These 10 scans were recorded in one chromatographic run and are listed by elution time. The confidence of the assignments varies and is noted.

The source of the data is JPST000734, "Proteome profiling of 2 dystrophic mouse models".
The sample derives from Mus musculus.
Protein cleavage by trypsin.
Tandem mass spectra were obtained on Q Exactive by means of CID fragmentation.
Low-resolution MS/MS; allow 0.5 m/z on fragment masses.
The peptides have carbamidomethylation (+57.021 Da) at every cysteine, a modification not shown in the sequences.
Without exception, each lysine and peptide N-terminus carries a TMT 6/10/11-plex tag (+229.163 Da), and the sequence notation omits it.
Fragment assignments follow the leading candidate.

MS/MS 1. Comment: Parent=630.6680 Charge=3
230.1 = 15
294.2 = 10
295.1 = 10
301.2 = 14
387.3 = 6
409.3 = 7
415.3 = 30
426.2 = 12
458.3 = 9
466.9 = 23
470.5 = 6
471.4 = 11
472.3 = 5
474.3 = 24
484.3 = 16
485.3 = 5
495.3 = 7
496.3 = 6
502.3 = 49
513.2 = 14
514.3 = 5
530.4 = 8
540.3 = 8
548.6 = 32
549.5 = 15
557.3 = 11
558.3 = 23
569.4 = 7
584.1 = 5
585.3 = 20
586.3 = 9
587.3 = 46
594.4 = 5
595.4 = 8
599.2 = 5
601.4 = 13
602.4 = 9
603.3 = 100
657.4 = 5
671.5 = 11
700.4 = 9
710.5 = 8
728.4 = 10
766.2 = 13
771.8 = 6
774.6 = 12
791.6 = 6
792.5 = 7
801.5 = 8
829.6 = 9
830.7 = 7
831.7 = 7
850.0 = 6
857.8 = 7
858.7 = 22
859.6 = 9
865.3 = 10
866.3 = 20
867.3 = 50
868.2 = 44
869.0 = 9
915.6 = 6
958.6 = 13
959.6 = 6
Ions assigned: none
Suggested sequence: unidentified

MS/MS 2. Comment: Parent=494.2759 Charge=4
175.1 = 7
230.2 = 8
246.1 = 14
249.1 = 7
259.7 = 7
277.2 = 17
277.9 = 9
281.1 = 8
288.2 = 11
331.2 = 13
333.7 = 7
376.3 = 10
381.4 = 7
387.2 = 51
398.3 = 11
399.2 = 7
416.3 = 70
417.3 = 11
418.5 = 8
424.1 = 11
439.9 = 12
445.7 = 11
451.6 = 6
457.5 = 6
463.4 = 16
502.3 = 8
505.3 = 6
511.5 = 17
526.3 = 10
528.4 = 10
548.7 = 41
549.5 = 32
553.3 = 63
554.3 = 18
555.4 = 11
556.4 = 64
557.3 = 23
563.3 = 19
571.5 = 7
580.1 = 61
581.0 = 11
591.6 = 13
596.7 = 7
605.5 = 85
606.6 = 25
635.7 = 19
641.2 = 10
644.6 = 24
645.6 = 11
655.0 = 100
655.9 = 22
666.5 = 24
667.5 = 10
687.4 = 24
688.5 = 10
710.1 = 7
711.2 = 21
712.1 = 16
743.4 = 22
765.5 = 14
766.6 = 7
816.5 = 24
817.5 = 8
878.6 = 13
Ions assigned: {"175.1": "y1", "277.2": "y4(2+)", "288.2": "y2", "331.2": "b1", "333.7": "y5(2+)", "387.2": "y9(3+)", "398.3": "y3-18", "416.3": "y3", "417.3": "y3 M+1", "439.9": "y7(2+)", "502.3": "y8-18(2+)", "511.5": "y8(2+)", "528.4": "a4", "548.7": "b8(2+) or y14(3+)", "553.3": "y4", "554.3": "y4 M+1", "556.4": "b4", "557.3": "b4 M+1", "580.1": "y9(2+)", "605.5": "b9(2+)", "644.6": "y10(2+)", "655.0": "b10(2+)", "666.5": "y5", "667.5": "y5 M+1", "687.4": "b5", "688.5": "b5 M+1", "710.1": "y11(2+)", "765.5": "y6", "766.6": "y6 M+1", "816.5": "b6", "817.5": "b6 M+1", "878.6": "y7"}
Suggested sequence: TPGAMEHE[Methyl]LVLHQLR
Certainty: highly likely
Alternatives: none in contention
PTMs: methylation on E8 | Calculated monoisotopic mass: 1973.0720 Da | Mass error: +1.3 ppm

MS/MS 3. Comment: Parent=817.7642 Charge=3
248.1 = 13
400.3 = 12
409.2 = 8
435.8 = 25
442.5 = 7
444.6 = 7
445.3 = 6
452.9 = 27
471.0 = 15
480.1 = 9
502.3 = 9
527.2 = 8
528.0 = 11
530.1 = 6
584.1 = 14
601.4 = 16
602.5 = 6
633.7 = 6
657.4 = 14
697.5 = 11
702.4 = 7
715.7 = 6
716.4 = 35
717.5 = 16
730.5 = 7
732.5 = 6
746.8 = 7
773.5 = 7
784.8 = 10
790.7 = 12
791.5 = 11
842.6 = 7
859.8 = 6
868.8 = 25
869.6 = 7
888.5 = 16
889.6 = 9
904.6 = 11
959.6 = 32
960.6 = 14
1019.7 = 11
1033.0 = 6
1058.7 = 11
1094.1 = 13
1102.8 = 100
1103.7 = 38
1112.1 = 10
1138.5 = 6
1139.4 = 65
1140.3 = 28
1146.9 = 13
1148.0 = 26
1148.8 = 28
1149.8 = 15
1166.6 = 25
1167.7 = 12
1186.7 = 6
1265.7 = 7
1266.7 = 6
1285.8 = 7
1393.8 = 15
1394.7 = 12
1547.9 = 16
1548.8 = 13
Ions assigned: {"409.2": "b7(2+)", "445.3": "b3", "502.3": "b4", "601.4": "b5", "602.5": "b5 M+1", "697.5": "y12(2+)", "716.4": "b6", "773.5": "y14-18(2+)", "868.8": "y16(2+)", "888.5": "b8", "889.6": "b8 M+1", "959.6": "b9", "960.6": "b9 M+1", "1033.0": "y20(2+)", "1058.7": "b10", "1393.8": "y12", "1394.7": "y12 M+1"}
Suggested sequence: GTGGVDTAAVADVYDISNIDRI
Certainty: highly likely
Alternatives: none in contention
PTMs: only the fixed ones | Calculated monoisotopic mass: 2450.2492 Da | Mass error: +8.8 ppm | Taxon: Mus musculus

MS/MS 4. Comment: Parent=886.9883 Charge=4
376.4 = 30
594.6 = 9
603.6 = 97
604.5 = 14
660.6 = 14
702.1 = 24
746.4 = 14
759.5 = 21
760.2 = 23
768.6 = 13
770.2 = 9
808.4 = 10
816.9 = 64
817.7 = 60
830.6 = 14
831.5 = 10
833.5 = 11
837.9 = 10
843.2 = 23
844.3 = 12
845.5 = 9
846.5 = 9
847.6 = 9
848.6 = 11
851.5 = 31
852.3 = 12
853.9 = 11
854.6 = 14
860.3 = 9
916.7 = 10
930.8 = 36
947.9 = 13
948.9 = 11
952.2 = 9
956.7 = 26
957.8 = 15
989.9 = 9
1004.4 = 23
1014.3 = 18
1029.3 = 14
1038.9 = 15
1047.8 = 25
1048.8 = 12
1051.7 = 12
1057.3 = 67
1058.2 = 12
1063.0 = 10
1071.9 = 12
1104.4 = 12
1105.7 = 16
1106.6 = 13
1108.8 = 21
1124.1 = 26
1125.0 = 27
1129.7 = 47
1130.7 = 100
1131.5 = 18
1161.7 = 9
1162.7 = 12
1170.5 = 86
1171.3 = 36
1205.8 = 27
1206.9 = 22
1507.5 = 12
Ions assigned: {"376.4": "y1", "603.6": "y6(2+)", "660.6": "y7(2+)", "702.1": "b10(2+)", "746.4": "b6", "759.5": "b11(2+)", "816.9": "b12(2+)", "843.2": "y10(2+)", "930.8": "b14(2+)", "956.7": "y12(2+)", "1004.4": "b15(2+)", "1014.3": "y13(2+)", "1047.8": "b16(2+)", "1057.3": "b23(3+)", "1071.9": "y14(2+)", "1108.8": "y5", "1170.5": "b18(2+)", "1205.8": "y6", "1206.9": "y6 M+1"}
Suggested sequence: TEGGATVTVKDDQVFSMNPPKYDK picked at isotope +1
Certainty: more likely than not
Alternatives: TEGGATVTVKDDQVFSMN[Deamidated]PPKYDK, less likely
Taxon: Mus musculus

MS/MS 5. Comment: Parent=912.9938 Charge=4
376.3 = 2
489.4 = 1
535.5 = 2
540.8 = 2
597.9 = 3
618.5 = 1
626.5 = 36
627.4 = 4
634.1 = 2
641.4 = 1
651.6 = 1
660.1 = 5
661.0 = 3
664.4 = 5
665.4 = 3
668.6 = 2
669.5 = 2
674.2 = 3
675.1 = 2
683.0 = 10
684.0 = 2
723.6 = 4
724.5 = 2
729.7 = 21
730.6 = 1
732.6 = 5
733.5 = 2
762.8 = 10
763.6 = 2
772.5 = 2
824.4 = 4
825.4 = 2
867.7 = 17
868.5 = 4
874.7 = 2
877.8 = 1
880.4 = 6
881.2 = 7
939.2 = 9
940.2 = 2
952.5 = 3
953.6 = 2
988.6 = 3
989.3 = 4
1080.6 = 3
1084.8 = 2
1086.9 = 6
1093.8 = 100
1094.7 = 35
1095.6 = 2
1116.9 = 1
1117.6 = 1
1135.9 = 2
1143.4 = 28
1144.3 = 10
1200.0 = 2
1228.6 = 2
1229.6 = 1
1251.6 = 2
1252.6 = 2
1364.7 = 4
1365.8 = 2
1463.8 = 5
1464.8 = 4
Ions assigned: {"535.5": "y7(2+)", "626.5": "y14(3+) or b9(2+)", "664.4": "b4", "683.0": "b10(2+)", "729.7": "y17(3+)", "762.8": "y18(3+)", "824.4": "b5", "825.4": "b5 M+1", "867.7": "y13(2+)", "939.2": "y14(2+)", "952.5": "b6", "953.6": "b6 M+1", "988.6": "y15(2+)", "1080.6": "b7", "1084.8": "y17-18(2+)", "1093.8": "y17(2+)", "1143.4": "y18(2+)", "1364.7": "b10", "1365.8": "b10 M+1", "1463.8": "b11", "1464.8": "b11 M+1"}
Suggested sequence: YASICQQNGIVPIVE[Methyl]PEILPDGDHDLKR
Certainty: less likely
Alternatives: YASICQQNGIVPIVEPE[Methyl]ILPDGDHDLKR, less likely

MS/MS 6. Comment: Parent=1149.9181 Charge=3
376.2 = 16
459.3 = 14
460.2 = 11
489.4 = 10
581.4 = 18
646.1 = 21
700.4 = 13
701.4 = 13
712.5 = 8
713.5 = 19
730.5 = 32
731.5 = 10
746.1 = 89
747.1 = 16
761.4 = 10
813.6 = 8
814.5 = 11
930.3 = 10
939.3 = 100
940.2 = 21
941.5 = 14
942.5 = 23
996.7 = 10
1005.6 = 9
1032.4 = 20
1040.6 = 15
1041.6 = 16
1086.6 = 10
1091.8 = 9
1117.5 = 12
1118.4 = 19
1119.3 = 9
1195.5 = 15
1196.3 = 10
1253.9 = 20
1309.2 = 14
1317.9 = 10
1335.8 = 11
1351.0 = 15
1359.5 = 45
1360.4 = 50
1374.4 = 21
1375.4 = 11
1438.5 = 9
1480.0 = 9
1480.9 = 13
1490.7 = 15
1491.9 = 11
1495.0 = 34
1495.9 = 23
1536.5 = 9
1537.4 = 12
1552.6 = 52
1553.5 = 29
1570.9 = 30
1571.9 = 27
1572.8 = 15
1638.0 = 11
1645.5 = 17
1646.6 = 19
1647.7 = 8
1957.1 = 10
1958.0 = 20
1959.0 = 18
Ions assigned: {"376.2": "y1", "489.4": "y2", "581.4": "y7(2+)", "646.1": "y8(2+)", "712.5": "y4-18", "713.5": "y4-17", "730.5": "y4", "731.5": "y4 M+1", "746.1": "y10(2+)", "814.5": "b5", "939.3": "y14(2+)", "942.5": "b6", "996.7": "y15(2+)", "1005.6": "y6", "1032.4": "y16(2+)", "1041.6": "b7", "1253.9": "y20(2+)", "1317.9": "y21(2+)", "1359.5": "b22(2+)", "1374.4": "y22(2+)", "1438.5": "y23(2+)", "1490.7": "y10", "1491.9": "y10 M+1", "1495.0": "y24(2+)", "1552.6": "y25(2+)", "1958.0": "b16", "1959.0": "b16 M+1"}
Suggested sequence: N[Deamidated]DLQLQVQSEADSLADAEERCDQLIK
Certainty: about even
Alternatives: NDLQLQ[Deamidated]VQSEADSLADAEERCDQLIK, less likely; NDLQ[Deamidated]LQVQSEADSLADAEERCDQLIK, less likely; NDLQLQVQ[Deamidated]SEADSLADAEERCDQLIK, less likely
Taxon: Mus musculus

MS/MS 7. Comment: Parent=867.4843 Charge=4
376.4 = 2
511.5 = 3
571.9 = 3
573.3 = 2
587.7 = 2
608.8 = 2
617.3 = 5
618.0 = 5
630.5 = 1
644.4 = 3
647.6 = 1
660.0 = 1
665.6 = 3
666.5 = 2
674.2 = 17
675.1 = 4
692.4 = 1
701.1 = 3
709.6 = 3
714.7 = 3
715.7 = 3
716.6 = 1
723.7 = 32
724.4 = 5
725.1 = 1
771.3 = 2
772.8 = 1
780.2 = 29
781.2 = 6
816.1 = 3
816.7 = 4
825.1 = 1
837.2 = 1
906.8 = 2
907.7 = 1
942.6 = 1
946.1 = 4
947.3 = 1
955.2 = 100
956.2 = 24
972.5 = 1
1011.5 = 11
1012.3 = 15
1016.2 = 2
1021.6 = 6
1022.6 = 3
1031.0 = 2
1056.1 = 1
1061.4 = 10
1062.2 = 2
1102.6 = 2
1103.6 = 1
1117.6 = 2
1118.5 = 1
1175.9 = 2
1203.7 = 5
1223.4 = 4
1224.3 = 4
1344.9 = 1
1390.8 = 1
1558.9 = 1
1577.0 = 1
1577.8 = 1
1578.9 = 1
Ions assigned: {"617.3": "b10(2+)", "618.0": "y4", "674.2": "b11(2+)", "723.7": "b12(2+)", "780.2": "b13(2+)", "816.1": "y22(3+)", "955.2": "y17(2+)", "1011.5": "y18(2+)", "1061.4": "y19(2+)", "1223.4": "y22(2+)"}
Suggested sequence: HIADLAGNPDLVLPVPAFNVIN[Deamidated]GGSHAGNK
Certainty: more likely than not
Alternatives: HIADLAGNPDLVLPVPAFN[Deamidated]VINGGSHAGNK, less likely
Taxon: Mus musculus

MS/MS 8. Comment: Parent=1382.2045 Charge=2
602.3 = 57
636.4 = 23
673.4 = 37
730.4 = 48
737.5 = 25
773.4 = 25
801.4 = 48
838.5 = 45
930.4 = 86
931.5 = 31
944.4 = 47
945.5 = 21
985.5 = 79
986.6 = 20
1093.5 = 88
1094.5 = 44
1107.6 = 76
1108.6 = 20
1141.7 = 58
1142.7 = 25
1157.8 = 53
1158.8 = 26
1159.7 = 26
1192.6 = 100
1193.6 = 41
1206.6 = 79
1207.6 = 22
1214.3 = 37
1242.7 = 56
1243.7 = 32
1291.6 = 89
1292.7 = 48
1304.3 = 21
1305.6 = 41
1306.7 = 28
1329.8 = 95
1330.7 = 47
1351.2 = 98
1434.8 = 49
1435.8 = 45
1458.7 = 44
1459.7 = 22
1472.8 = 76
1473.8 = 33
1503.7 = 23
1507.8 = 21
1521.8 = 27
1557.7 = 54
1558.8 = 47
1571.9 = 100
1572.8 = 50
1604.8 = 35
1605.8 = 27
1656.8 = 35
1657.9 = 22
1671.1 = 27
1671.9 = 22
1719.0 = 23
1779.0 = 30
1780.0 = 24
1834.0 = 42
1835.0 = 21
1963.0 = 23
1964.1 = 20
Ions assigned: {"602.3": "b3", "636.4": "y3", "673.4": "b4", "730.4": "b5", "737.5": "y4", "773.4": "a6", "801.4": "b6", "838.5": "y5", "930.4": "b7", "931.5": "b7 M+1", "985.5": "y6", "986.6": "y6 M+1", "1093.5": "b8", "1094.5": "b8 M+1", "1141.7": "y8", "1142.7": "y8 M+1", "1192.6": "b9", "1193.6": "b9 M+1", "1242.7": "y9", "1243.7": "y9 M+1", "1291.6": "b10", "1292.7": "b10 M+1", "1329.8": "y10", "1330.7": "y10 M+1", "1434.8": "b11", "1435.8": "b11 M+1", "1472.8": "y11", "1473.8": "y11 M+1", "1503.7": "b12-18", "1521.8": "b12", "1571.9": "y12", "1572.8": "y12 M+1", "1604.8": "b13-18", "1605.8": "b13-18 M+1", "1779.0": "b15", "1780.0": "b15 M+1", "1834.0": "y14", "1835.0": "y14 M+1", "1963.0": "y15", "1964.1": "y15 M+1"}
Suggested sequence: WGEAGAEYVVE[Methyl]STGVFTTMEK
Certainty: about even
Alternatives: WGEAGAE[Methyl]YVVESTGVFTTMEK, less likely

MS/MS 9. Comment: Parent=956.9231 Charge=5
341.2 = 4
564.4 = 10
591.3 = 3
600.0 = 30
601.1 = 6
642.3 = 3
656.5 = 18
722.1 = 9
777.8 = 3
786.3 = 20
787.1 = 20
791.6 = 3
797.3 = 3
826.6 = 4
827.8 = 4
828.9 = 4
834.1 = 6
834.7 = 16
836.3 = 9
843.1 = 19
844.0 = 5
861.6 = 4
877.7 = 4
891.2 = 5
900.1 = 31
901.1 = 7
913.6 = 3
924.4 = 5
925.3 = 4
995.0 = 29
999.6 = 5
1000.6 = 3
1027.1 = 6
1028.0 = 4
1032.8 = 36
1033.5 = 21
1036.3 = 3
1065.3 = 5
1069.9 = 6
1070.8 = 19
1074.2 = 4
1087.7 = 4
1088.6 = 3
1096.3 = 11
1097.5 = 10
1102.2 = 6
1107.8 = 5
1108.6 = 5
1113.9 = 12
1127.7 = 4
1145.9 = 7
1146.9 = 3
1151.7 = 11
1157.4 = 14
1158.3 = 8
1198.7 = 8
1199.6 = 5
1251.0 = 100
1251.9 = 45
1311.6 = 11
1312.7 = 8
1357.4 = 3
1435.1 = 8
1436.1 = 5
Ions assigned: {"564.4": "b8(2+)", "600.0": "b9(2+)", "656.5": "b10(2+)", "722.1": "b11(2+)", "786.3": "b12(2+)", "797.3": "b5", "836.3": "y10(2+)", "843.1": "b13(2+)", "861.6": "y5", "900.1": "b14(2+)", "995.0": "y22(3+)", "999.6": "b7", "1000.6": "b7 M+1", "1032.8": "y23(3+)", "1096.3": "y14(2+)", "1127.7": "b8", "1157.4": "y26(3+)", "1198.7": "b9", "1199.6": "b9 M+1", "1251.0": "y17(2+)", "1311.6": "b10", "1312.7": "b10 M+1"}
Suggested sequence: HLEGMSDQAIMELNLPTGIPIVYELDQNLKPTKPMR picked at isotope +1
Certainty: about even
Alternatives: HLEGMSDQAIMELNLPTGIPIVYELDQN[Deamidated]LKPTKPMR, less likely; HLEGMSDQAIMELNLPTGIPIVYELDQ[Deamidated]NLKPTKPMR, less likely; HLEGMSDQAIMELN[Deamidated]LPTGIPIVYELDQNLKPTKPMR, less likely
Taxon: Mus musculus

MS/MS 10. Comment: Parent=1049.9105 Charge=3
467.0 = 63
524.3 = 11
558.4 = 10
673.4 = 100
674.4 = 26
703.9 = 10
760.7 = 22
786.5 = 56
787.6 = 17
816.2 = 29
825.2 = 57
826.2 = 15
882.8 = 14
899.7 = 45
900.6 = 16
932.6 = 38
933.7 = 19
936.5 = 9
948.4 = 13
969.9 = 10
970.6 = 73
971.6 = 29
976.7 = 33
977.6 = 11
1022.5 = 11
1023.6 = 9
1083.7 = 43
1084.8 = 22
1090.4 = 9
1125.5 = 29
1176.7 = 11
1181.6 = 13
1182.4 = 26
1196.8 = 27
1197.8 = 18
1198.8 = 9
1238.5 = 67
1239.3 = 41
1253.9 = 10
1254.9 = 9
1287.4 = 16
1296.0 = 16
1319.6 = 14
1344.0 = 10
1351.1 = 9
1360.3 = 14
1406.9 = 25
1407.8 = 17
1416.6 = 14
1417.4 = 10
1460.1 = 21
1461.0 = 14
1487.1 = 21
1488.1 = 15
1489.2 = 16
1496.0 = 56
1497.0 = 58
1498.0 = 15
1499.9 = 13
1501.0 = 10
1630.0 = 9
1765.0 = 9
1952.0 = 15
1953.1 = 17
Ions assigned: {"467.0": "y6(2+)", "558.4": "b3", "673.4": "b4", "674.4": "b4 M+1", "703.9": "y10(2+)", "760.7": "y11(2+)", "786.5": "b5", "787.6": "b5 M+1", "816.2": "y12-18(2+)", "825.2": "y12(2+)", "882.8": "y13(2+)", "899.7": "b6", "900.6": "b6 M+1", "932.6": "y6", "933.7": "y6 M+1", "948.4": "y14(2+)", "970.6": "b7", "971.6": "b7 M+1", "976.7": "y15(2+)", "1083.7": "b8", "1084.8": "b8 M+1", "1125.5": "y18(2+)", "1176.7": "y8", "1181.6": "y19(2+)", "1196.8": "b9", "1197.8": "b9 M+1", "1238.5": "y20(2+)", "1253.9": "b10", "1254.9": "b10 M+1", "1287.4": "b19(2+)", "1296.0": "y21(2+)", "1344.0": "b20(2+)", "1406.9": "y10", "1407.8": "y10 M+1", "1416.6": "y23(2+)", "1499.9": "b12", "1501.0": "b12 M+1", "1952.0": "y15", "1953.1": "y15 M+1"}
Suggested sequence: SLQDIIAILGMDELSE[Methyl]EDKLTVSR
Certainty: more likely than not
Alternatives: SLQDIIAILGMDELSEE[Methyl]DKLTVSR, less likely
Taxon: Mus musculus